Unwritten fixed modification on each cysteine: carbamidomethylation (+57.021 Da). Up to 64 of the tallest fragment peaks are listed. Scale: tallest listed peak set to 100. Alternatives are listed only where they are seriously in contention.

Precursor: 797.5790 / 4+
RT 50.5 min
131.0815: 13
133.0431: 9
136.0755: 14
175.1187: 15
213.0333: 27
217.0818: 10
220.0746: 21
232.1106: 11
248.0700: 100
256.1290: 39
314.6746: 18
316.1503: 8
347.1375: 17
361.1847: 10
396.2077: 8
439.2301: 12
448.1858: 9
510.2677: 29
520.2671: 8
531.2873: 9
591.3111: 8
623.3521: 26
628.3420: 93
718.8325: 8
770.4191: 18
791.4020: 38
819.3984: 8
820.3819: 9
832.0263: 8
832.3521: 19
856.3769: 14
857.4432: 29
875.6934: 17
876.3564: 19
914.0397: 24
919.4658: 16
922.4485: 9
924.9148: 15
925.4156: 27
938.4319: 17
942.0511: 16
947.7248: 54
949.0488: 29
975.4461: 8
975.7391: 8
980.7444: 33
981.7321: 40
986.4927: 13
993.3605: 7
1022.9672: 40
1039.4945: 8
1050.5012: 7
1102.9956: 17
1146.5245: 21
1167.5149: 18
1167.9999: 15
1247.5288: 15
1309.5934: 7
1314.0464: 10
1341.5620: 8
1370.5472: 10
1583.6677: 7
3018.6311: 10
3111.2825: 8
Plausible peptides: {"SCVTDMCECPVHKNCYCESFLAYTR": "99%"}
Chemical formula: C131H199N37O44S6 | Theoretical neutral mass: 3186.2796 Da | Error: +2.3 ppm | Explained intensity: 54% | Backbone bonds with an ion: 20 of 24 | Protein: BMP-binding endothelial regulator protein (Bmper, Q8CJ69) | Protein positions: 583-607 | Protein's organism: Mus musculus
Annotation:
| m/z | ion |
|---|---|
| 175.12 | y1 |
| 439.23 | y3 |
| 510.27 | y4 |
| 623.35 | y5 |
| 770.42 | y6 |
| 857.44 | y7 |
| 986.49 | y8 |
| 1146.52 | y9 |
| 1309.59 | y10 |
| 1583.67 | y12 |
| 856.38 | y13²⁺ |
| 924.91 | y14²⁺ |
| 1022.97 | y16²⁺ |
| 1103.00 | y17²⁺ |
| 1167.51 | y18²⁺ |
| 1247.53 | y19²⁺ |
| 832.03 | y19³⁺ |
| 875.69 | y20³⁺ |
| 1370.55 | y21²⁺ |
| 914.04 | y21³⁺ |
| 947.72 | y22³⁺ |
| 980.74 | y23³⁺ |
| 248.07 | b2 |
| 347.14 | b3 |
| 448.19 | b4 |
| 220.07 | a2 |
| 217.08 | internal TD |
| 316.15 | internal VTD |
| 133.04 | imm. C(cam) |
| 136.08 | imm. Y |
| 925.42 | y14²⁺ isotope |

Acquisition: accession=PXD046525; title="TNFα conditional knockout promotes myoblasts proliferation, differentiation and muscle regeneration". Organism of origin: Mus musculus. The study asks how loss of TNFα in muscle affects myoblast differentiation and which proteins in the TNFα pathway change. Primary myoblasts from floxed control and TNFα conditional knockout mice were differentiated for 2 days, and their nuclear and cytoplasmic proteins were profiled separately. Experimental condition: material: primary myoblasts; genotype: floxed control (Tnf flox); time: 2 days differentiation; extract: cytoplasmic protein fraction. The digestion used trypsin. MS/MS on Orbitrap Exploris 480, fragmentation by HCD.